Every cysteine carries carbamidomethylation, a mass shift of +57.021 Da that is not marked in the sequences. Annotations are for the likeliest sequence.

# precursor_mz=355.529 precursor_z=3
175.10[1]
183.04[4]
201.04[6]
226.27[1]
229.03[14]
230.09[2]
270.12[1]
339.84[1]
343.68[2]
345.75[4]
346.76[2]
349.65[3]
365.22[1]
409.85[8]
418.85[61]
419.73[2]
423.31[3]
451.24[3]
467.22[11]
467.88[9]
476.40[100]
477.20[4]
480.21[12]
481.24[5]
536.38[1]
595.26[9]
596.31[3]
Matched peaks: 451.24 y(3)+ +FER | 418.85 y(7)++ | 476.40 y(8)++ +D | 229.03 b(2)+ +ID | 409.85 y(7)-H2O++ | 467.22 y(8)-H2O++ | 201.04 a(2)+ | 349.65 parent-H2O+++
Best candidate: IDGTVKFER [99%]
Calculated mass: 1063.5662 Da
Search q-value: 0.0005
Protein match: Large ribosomal subunit protein bL27 (rpmA, P05657)
Location: 71-79
Organism: Bacillus subtilis
Order not shown by the fragments: G3-K6, F7-R9

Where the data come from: Biological source: Bacillus subtilis subsp. subtilis str. 168. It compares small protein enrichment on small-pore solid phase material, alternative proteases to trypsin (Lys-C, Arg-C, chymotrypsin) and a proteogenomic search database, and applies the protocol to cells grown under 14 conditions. Recorded for this sample: strain: 168 trp+; material: cells (intracellular proteins); extract: Arg-C digest; method: LTQ Orbitrap Elite, CID. Proteins were proteolysed with trypsin. The fragments were produced by CID. Expect fragment mass errors of up to 0.5 m/z.